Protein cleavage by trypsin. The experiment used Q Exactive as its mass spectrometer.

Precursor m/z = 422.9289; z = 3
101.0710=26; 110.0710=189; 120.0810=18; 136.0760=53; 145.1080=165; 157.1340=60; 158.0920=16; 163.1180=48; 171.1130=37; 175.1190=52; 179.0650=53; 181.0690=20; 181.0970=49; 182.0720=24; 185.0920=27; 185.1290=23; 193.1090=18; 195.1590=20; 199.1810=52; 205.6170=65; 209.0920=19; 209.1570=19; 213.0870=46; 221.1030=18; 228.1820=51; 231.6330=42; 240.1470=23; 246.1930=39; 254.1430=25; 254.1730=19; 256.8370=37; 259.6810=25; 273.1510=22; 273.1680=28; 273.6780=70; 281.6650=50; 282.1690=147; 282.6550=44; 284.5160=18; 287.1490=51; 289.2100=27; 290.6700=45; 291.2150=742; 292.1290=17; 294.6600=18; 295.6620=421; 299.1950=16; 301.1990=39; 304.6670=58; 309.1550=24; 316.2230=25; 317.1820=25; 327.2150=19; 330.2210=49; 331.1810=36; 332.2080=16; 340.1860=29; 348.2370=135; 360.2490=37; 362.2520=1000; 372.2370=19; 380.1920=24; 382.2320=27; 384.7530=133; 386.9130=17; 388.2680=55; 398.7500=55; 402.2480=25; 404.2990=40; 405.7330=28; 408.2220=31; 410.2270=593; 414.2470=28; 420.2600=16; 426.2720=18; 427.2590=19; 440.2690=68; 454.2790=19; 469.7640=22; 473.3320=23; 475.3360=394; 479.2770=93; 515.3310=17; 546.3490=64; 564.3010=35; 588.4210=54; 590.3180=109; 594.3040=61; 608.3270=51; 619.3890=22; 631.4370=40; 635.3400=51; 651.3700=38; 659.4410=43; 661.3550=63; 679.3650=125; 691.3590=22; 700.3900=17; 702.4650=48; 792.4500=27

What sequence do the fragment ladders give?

The 3+ precursor ion, m/z 422.9289, has neutral mass 1265.765 Da.

y series, reading in from the C-terminus, initial value water plus a proton (19.018):
y1 291.2150: +272.1972 = K(+144.10)
y2 362.2520: +71.0370 = A
y3 475.3360: +113.0840 = L/I
y4 588.4210: +113.0850 = L/I
Difference between MH+ and the last y ion: 678.35 = residues left unassigned

We read the b series from the N-terminus, starting from a proton (1.007):
b1 282.1690: +281.1617 = H with the terminal +144.10
b2 410.2270: +128.0580 = Q
b4 608.3270: +198.1000 = possibly P + T
b5 679.3650: +71.0380 = A
b6 792.4500: +113.0850 = L/I
From the final b ion to the full peptide (MH+, water subtracted): 456.31 = residues left unassigned

Partial sequence: [iTRAQ4plex]-HQ<gap 198.1000>ALLAK[iTRAQ4plex]. L is written for L/I.

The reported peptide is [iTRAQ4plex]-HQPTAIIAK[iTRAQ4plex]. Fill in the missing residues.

- PT: calculated 198.100, observed 198.1000
The whole peptide comes to 1265.770 Da, against 1265.765 measured.

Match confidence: firm
Identified fragments: 291.2150: y1+ | 362.2520: y2+ | 475.3360: y3+ | 588.4210: y4+ | 282.1690: b1+ | 410.2270: b2+ | 205.6170: b2++ | 254.1430: b3++ | 608.3270: b4+ | 304.6670: b4++ | 679.3650: b5+ | 340.1860: b5++ | 792.4500: b6+ | 590.3180: b4-H2O+ | 295.6620: b4-H2O++ | 661.3550: b5-H2O+ | 331.1810: b5-H2O++ | 254.1730: a1+ | 382.2320: a2+ | 651.3700: a5+ | 157.1340: int AI-CO | 185.1290: int AI | 101.0710: imm(Q) | 110.0710: imm(H) | 145.1080: tag ion